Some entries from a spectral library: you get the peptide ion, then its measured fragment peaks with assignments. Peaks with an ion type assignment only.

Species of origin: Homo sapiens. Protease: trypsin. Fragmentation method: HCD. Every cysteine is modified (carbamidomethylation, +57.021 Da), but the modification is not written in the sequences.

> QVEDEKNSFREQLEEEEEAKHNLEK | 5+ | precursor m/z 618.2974
228.134 19 b2
241.082 41 int(EE-H2O)
245.077 30 int(ED)
252.109 20 int(HN)
258.145 40 y2-H2O
259.093 33 int(EE)
276.155 33 y2
339.166 23 b3-H2O
420.240 35 y7 2+
454.193 100 b4-H2O
475.757 19 y8-H2O 2+
494.236 18 int(HNLE)
503.284 36 y4
540.280 18 y9-H2O 2+
549.286 24 y9 2+
583.236 28 b5-H2O
613.804 21 y10 2+
614.893 24 prec-NH3 5+
622.327 18 y5-H2O
640.342 92 y5
669.322 23 y11-H2O 2+
678.324 31 y11 2+
711.331 38 b6-H2O
737.338 45 b12-NH3 2+
742.848 26 y12 2+
749.028 28 y18 3+
768.436 24 y6
787.045 42 y19 3+
793.880 20 b13-NH3 2+
839.477 31 y7
858.404 24 b14-NH3 2+
968.518 17 y8
Probability correct: 0.99

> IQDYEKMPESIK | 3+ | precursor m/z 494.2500
129.102 49 y1-H2O
130.086 19 y1-NH3
136.075 16 imm(Y)
147.112 29 y1
201.122 8 int(SI)
225.123 15 b2-NH3
227.102 7 int(PE)
242.149 18 b2
244.092 11 int(QD)
251.102 24 int(DY-CO)
260.196 10 y2
279.096 12 int(DY)
287.165 13 y5 2+
293.111 7 int(YE)
314.134 9 int(PES)
347.228 21 y3
357.176 9 b3
408.139 8 int(DYE)
416.732 8 y7 2+
427.218 8 int(PESI)
472.246 8 y8-H2O 2+
562.784 16 y9 2+
573.323 100 y5
620.298 50 y10 2+
675.322 35 y11-H2O 2+
675.816 87 y11-NH3 2+
684.327 37 y11 2+
704.362 41 y6
832.457 25 y7
961.500 11 y8
1124.560 8 y9
Probability correct: 0.99

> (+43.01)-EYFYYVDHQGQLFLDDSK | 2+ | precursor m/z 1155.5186
120.081 20 imm(F)
129.102 18 y1-H2O
130.086 10 y1-NH3
136.076 35 imm(Y)
147.113 18 y1
173.056 45 b1
216.134 13 y2-H2O
234.145 52 y2
266.125 8 int(HQ)
283.144 17 int(YF-CO)
308.125 9 a2
311.139 15 int(YF)
336.119 100 b2
349.172 26 y3
455.191 14 a3
464.198 25 y4
483.187 68 b3
577.285 18 y5
646.250 17 b4
724.349 18 y6
837.438 10 y7
1022.511 18 y9
1287.644 8 y11
1402.662 16 y12
1664.799 8 y14
Probability correct: 0.99